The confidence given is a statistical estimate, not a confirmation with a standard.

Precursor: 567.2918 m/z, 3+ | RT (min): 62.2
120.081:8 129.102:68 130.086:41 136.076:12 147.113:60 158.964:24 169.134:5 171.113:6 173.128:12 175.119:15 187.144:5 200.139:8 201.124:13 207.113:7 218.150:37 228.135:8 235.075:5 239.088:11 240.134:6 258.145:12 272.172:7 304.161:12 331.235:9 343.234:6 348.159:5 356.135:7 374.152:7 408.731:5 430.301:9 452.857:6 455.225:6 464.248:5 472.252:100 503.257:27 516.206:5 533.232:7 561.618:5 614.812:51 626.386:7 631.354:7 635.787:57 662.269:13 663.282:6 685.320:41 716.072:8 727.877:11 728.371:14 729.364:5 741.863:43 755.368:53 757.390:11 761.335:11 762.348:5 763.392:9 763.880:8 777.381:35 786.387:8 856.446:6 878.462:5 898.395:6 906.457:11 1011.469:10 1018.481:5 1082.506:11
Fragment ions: y1 +K 147.113, y2 +A 218.150, y3 +L 331.235, y4 +V 430.301, y7²⁺ +RDD 408.731, y11²⁺ 614.812, b4 472.252, b7 +PAD 755.368, b11²⁺ 635.787, b12²⁺ +V 685.320, b13²⁺ +L 741.863, b14²⁺ +A 777.381, y1-H2O 129.102, y1-NH3 130.086, y2-H2O 200.139, y2-NH3 201.124, y8-H2O²⁺ 464.248, b4-NH3 455.225, parent-NH3³⁺ 561.618, int DERD 516.206
Interpretation: RSLDPADERDDVLAK (confidence 99%)
Chemical formula: C70H118N22O27 | Mass error: -0.1 ppm | Share of listed intensity explained: 62% | Bond coverage: 7 of 14 | Protein's organism: Homo sapiens | Observed mass: 1698.854 Da | Order not shown by the fragments: R1-D4, P5-D7, R9-D11

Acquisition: The sample derives from Homo sapiens. Sample conditions: strain: HEK293T; material: cells (anti-FLAG immunoprecipitate); treatment: empty vector control; time: 48 h after transfection; extract: glycine eluate, trypsin digest. Proteins were proteolysed with trypsin. Fragmentation by HCD; spectra measured on Q Exactive.